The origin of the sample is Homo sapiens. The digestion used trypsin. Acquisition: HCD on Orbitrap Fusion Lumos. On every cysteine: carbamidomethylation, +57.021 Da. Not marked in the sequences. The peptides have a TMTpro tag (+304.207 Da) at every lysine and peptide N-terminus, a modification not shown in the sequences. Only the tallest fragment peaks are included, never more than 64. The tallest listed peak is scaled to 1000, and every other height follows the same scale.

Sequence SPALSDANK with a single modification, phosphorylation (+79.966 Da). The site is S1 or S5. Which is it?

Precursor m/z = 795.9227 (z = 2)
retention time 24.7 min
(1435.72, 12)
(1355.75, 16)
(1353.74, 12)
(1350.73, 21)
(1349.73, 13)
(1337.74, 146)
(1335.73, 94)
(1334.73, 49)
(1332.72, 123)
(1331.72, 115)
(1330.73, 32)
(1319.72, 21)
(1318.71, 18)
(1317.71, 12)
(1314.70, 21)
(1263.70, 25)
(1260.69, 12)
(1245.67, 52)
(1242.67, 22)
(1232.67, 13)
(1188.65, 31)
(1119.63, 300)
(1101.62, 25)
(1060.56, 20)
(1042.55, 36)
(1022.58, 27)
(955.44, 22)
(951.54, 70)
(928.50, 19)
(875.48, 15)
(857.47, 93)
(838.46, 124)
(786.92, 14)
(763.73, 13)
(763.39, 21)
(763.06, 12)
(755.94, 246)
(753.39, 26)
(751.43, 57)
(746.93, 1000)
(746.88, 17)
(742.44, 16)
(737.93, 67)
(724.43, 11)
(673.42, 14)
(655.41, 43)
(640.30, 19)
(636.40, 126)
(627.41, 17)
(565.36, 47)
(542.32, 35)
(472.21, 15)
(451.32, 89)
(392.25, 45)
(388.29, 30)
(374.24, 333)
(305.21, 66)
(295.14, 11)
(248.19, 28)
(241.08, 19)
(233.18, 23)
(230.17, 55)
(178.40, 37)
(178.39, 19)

The position is S1, as in S(+79.97)PALSDANK. Compatible with y5 at 838.46, y6 at 951.54 and y8 at 1119.63: S1. Not compatible: S5.

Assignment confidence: 99%
Explained peaks: {"305.21": "cleaved tag", "451.32": "y1", "472.21": "b1", "542.32": "b3-H3PO4", "565.36": "y2", "636.40": "y3", "640.30": "b3", "655.41": "b4-H3PO4", "742.44": "b5-H3PO4", "746.93": "parent-H3PO4²⁺", "751.43": "y4", "753.39": "b4", "786.92": "parent-H2O²⁺", "838.46": "y5", "857.47": "b6-H3PO4", "928.50": "b7-H3PO4", "951.54": "y6", "955.44": "b6", "1022.58": "y7", "1042.55": "b8-H3PO4", "1101.62": "y8-H2O", "1119.63": "y8"}